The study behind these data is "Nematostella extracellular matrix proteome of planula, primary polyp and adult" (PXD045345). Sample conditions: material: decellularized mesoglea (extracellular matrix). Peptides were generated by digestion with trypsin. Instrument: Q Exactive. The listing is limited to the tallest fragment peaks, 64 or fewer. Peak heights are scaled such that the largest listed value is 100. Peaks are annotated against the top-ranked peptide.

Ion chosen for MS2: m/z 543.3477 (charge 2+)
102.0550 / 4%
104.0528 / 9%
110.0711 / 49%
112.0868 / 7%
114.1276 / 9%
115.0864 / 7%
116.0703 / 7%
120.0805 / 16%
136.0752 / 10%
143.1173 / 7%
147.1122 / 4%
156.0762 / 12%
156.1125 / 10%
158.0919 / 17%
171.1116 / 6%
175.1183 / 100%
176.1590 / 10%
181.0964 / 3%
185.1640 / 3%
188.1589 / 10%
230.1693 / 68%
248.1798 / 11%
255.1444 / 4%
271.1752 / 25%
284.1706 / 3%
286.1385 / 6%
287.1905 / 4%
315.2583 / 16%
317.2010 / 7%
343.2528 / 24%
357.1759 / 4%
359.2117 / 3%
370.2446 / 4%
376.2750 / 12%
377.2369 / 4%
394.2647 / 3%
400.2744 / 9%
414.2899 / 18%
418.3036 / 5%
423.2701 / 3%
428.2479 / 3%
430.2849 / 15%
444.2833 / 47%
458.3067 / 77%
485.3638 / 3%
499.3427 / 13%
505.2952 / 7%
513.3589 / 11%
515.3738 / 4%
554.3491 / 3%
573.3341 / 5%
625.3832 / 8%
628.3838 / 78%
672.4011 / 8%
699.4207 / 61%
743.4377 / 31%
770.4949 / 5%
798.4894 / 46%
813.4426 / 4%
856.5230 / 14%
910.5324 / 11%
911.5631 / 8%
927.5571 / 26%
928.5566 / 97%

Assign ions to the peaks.
112.0868,Imm-R-NH3
143.1173,int AV-CO
158.0919,y1-NH3
171.1116,int AV
175.1183,y1
230.1693,intact tag
271.1752,y2-NH3
286.1385,int AVD
315.2583,a1
343.2528,b1
357.1759,int AVDA
370.2446,y3-NH3
414.2899,b2
458.3067,y4
485.3638,a3
513.3589,b3
573.3341,y5
628.3838,b4
672.4011,y6
699.4207,b5
743.4377,y7
770.4949,a6
798.4894,b6

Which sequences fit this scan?
(tmt)-LAVDAVLR (prob. 99%)

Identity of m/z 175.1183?
What appears at m/z 175.1183 is y1, namely the last residue (R), charge 1+.

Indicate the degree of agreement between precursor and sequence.
Against the calculated m/z of 543.3476, the error is +0.1 ppm.

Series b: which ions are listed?
b1, b2, b3, b4, b5 and b6.

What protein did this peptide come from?
T-complex protein 1 subunit beta (NEMVEDRAFT_v1g191440, A7SMT1), residues 180 to 187; number of other genes with the same peptide: 2.